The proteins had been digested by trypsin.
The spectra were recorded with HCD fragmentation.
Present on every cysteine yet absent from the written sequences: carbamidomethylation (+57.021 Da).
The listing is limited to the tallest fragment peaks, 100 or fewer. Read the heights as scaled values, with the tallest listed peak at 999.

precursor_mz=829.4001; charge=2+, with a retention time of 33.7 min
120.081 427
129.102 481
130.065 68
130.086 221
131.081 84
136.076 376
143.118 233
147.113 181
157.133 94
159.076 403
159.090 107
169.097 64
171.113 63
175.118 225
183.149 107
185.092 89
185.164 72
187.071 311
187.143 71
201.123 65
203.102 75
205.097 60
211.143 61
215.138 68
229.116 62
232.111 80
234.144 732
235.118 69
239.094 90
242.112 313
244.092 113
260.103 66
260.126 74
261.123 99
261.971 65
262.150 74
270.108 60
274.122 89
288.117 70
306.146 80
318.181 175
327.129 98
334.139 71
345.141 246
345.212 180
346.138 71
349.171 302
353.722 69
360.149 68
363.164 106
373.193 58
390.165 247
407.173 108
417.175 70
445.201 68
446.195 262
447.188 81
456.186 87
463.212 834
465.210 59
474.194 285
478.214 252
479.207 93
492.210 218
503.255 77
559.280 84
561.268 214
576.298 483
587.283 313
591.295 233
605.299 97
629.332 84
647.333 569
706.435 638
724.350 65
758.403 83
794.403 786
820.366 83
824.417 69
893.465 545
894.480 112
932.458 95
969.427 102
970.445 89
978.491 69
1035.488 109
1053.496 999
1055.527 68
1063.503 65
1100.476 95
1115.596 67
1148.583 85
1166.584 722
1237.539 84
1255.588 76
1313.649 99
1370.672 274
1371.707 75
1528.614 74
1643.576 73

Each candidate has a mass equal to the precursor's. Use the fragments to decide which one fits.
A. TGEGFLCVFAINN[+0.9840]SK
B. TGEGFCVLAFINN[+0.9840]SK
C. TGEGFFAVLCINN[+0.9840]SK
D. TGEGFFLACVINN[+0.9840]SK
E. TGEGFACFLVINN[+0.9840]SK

Result: A, TGEGFLCVFAINN[+0.9840]SK.

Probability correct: 0.99
Annotation:
m/z 1053.496: y9
m/z 463.212: y4
m/z 794.403: y7
m/z 234.144: y2
m/z 1166.584: y10
m/z 647.333: y6
m/z 893.465: y8
m/z 576.298: y5
m/z 129.102: y1-18
m/z 120.081: immonium F
m/z 159.076: b2
m/z 587.283: b6-18
m/z 187.071: int GE
m/z 349.171: y3
m/z 474.194: b5-18
m/z 1370.672: y12
m/z 478.214: int GFLC
m/z 345.141: b4
m/z 130.086: y1-17
m/z 492.210: b5
m/z 147.113: y1
m/z 318.181: int GFL
m/z 244.092: int GEG
m/z 1035.488: y9-18
m/z 407.173: int CVF
m/z 1313.649: y11
m/z 327.129: b4-18
m/z 605.299: b6
m/z 274.122: int LC
m/z 1148.583: y10-18
m/z 629.332: y6-18
m/z 131.081: a2
m/z 260.126: a3
m/z 334.139: int EGF
m/z 288.117: b3
m/z 445.201: y4-18
m/z 205.097: int GF
m/z 270.108: b3-18